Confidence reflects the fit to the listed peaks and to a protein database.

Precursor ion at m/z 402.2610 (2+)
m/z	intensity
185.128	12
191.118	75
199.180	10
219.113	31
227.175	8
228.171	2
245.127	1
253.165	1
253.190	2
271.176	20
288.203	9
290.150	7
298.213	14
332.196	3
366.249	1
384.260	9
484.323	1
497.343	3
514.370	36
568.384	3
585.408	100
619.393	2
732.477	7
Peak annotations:
ion	m/z
y_2	288.203
y_4	514.370
y_5	585.408
y_6	732.477
b_2	219.113
b_3	290.150
y_2-17	271.176
y_3-17	384.260
y_4-17	497.343
y_5-17	568.384
a_2	191.118
int. AL	185.128
int. LL-28	199.180
int. LL	227.175
int. ALL	298.213
int. FAL	332.196
Putative peptide: AFALLLR [confident, 99%]
Molecular formula: C39H66N10O8
Precursor error: +1.2 ppm
Cleavages seen: 4 of 6
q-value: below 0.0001
Source protein: PH domain-containing protein (LMXM_25_2410, E9AXX5)
Protein positions: 814-820
Protein's organism: Leishmania mexicana
Order not fixed by the main ion series: L6-R7

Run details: In terms of species, the sample is from Leishmania mexicana MHOM/GT/2001/U1103. Conditions of this sample: strain: MHOM/GT/2001/U1103 Cas9 T7; material: flagellar skeletons (axonemes) of promastigotes; genotype: parental (Cas9 T7); extract: detergent- and salt-insoluble flagellar skeleton fraction. Digestion: trypsin. Spectra were acquired by HCD fragmentation; the instrument was Q Exactive.